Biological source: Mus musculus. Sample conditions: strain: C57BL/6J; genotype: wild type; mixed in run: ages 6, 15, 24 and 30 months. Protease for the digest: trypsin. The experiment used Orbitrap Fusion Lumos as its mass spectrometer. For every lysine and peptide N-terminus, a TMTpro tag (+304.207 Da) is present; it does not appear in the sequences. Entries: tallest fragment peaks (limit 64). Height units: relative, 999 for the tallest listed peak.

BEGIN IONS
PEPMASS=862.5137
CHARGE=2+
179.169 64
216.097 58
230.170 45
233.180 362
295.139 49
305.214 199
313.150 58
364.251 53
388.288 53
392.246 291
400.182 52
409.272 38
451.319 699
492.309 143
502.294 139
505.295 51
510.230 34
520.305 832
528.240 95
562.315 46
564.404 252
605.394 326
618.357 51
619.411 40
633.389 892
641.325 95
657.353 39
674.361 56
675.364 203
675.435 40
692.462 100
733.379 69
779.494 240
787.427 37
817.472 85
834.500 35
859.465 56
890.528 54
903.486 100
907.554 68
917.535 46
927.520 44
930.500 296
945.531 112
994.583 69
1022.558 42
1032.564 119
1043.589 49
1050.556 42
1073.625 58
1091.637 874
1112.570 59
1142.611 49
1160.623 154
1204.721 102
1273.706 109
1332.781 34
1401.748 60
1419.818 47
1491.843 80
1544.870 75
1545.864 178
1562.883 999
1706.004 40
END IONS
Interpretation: SQLPSQSQIK
Confidence: confident
Formula: C63[13C]14H132N16[15N]4O23; Monoisotopic mass: 1723.0125 Da; Error: +0.2 ppm; Bond coverage: 9 of 9; Observed mass: 1723.013 Da
Assignments: 216.097 internal-SQ; 295.139 internal-PSQ-18; 305.214 whole tag; 313.150 internal-PSQ; 364.251 a1; 392.246 b1; 400.182 internal-PSQS; 451.319 y1; 492.309 a2; 502.294 b2-18; 520.305 b2; 528.240 internal-PSQSQ; 564.404 y2; 605.394 a3; 633.389 b3; 641.325 internal-PSQSQI; 675.435 y3-17; 692.462 y3; 779.494 y4; 817.472 b5; 890.528 y5-17; 907.554 y5; 917.535 a6; 927.520 b6-18; 945.531 b6; 994.583 y6; 1032.564 b7; 1073.625 y7-18; 1091.637 y7; 1142.611 b8-18; 1160.623 b8; 1204.721 y8; 1273.706 b9; 1332.781 y9